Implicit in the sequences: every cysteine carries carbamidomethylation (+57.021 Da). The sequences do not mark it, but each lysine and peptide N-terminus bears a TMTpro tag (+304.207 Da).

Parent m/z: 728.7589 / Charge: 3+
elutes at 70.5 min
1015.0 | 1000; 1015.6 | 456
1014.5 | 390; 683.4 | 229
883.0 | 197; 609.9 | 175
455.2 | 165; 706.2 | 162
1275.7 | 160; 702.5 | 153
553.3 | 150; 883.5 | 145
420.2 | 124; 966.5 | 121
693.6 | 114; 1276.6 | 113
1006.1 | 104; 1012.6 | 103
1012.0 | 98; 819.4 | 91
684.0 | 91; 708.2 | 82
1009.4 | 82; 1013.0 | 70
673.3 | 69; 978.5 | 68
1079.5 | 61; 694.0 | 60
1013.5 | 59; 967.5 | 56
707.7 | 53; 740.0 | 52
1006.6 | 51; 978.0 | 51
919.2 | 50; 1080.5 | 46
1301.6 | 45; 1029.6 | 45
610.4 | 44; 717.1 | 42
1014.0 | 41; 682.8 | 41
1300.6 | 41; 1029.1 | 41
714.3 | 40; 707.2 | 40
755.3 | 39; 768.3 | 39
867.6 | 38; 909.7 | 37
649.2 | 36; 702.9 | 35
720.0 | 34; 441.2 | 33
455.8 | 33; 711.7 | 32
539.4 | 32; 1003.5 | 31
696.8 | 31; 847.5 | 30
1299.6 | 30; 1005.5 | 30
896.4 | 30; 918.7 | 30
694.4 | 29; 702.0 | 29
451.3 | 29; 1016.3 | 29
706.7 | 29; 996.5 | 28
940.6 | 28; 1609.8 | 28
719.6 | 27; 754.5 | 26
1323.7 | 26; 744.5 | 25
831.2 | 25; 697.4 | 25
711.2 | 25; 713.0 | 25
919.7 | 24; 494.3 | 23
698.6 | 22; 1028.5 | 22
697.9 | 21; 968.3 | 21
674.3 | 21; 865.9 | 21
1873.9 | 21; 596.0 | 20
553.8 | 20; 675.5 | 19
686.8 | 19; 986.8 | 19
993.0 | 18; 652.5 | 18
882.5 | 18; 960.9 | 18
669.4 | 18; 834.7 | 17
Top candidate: DGKPVLFIGGTGTSAR (prob. 99%)
Modified residues: only the fixed ones | Monoisotopic mass: 2183.2559 Da | Explained intensity: 29% | Backbone bonds with an ion: 9 of 15 | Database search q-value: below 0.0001 | From protein: Hydrolase, alpha/beta hydrolase fold family (KY5_5539, A0A291QGA2) | Neutral mass: 2183.255 Da | Order not fixed by the main ion series: G2-K3, G9-T11, G12-A15
Annotation: [(683.4, "b7^2+"), (883.0, "y15^2+"), (609.9, "b6^2+"), (455.2, "b3^2+"), (706.2, "y8"), (1275.7, "y13"), (553.3, "b5^2+"), (420.2, "b1"), (966.5, "y10"), (1276.6, "y13 M+1"), (819.4, "y9"), (1079.5, "y11"), (967.5, "y10 M+1"), (740.0, "b8^2+"), (1006.6, "b4"), (1080.5, "y11 M+1"), (909.7, "b3"), (847.5, "b11^2+"), (1005.5, "b15^2+")]

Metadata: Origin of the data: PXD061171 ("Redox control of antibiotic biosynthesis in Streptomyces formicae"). The analysed material came from Streptomyces formicae. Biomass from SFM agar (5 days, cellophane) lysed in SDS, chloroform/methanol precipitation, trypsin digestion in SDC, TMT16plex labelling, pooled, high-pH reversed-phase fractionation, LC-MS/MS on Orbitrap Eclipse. The sample: material: whole-cell biomass; medium: SFM agar; time: 5 days growth. Digestion enzyme: trypsin. Acquired on Orbitrap Eclipse with CID. Fragment tolerance: 0.5 m/z.